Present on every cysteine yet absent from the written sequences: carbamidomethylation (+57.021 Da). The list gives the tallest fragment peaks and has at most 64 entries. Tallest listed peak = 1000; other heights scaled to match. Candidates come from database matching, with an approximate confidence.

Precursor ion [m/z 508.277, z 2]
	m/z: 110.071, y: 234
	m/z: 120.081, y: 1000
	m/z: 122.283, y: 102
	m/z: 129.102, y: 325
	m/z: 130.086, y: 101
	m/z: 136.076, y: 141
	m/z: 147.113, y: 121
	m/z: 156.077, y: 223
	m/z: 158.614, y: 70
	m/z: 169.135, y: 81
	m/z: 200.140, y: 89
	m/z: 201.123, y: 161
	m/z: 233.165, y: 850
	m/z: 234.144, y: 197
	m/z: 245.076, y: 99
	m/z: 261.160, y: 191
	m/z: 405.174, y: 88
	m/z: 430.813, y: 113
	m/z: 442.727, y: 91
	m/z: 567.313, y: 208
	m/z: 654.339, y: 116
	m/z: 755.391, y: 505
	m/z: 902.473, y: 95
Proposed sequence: LFTSFSVSK - 0.99
Intensity explained: 73% | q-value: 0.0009 | Precursor neutral mass: 1014.539 Da | Residues the ladder does not order: F5-V7
Ions assigned: y1 = 147.113; y2 = 234.144; y5 = 567.313; y6 = 654.339; y7 = 755.391; y8 = 902.473; b2 = 261.160; y1-18 = 129.102; y1-17 = 130.086; y8-18^2+ = 442.727; a2 = 233.165; Imm-F = 120.081

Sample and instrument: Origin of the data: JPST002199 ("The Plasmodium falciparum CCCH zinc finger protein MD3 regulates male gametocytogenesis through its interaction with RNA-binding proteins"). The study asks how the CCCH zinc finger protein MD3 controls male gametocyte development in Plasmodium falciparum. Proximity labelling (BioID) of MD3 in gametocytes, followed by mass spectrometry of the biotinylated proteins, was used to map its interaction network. Conditions of this sample: organism: Plasmodium falciparum. The digestion used trypsin. Ions fragmented via HCD.